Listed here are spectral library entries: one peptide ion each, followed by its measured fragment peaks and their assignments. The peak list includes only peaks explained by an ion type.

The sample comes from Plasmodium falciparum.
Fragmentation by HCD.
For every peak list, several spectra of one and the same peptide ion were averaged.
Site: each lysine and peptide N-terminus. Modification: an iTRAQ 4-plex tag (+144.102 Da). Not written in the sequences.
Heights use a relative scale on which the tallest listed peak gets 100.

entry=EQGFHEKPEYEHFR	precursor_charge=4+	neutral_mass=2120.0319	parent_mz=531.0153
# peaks
136.076 <53.3%> = immonium Y; 145.109 <79.3%> = cleaved tag; 158.093 <15.1%> = y1-17; 175.120 <71.9%> = y1; 274.153 <24.9%> = b1; 322.189 <42.2%> = y2
370.259 <20.7%> = int(KP); 372.185 <35.9%> = b5^2; 402.213 <15.8%> = b2; 402.249 <50.0%> = int(EK); 436.707 <25.9%> = b6^2; 457.572 <44.0%> = b9^3
505.922 <31.5%> = y10^3; 526.514 <26.2%> = p-18^4; 526.765 <34.5%> = p-17^4; 570.281 <8.2%> = y4-18; 572.806 <39.9%> = b7^2; 578.308 <85.1%> = a4
588.291 <35.1%> = y4; 606.303 <100.0%> = b4; 625.329 <64.5%> = y8^2; 680.844 <35.1%> = y9-18^2; 685.855 <19.2%> = b9^2; 689.851 <33.0%> = y9^2
751.356 <42.4%> = y5; 758.379 <22.1%> = y10^2; 880.400 <10.5%> = y6; 977.452 <52.0%> = y7
//
ID confidence: 99%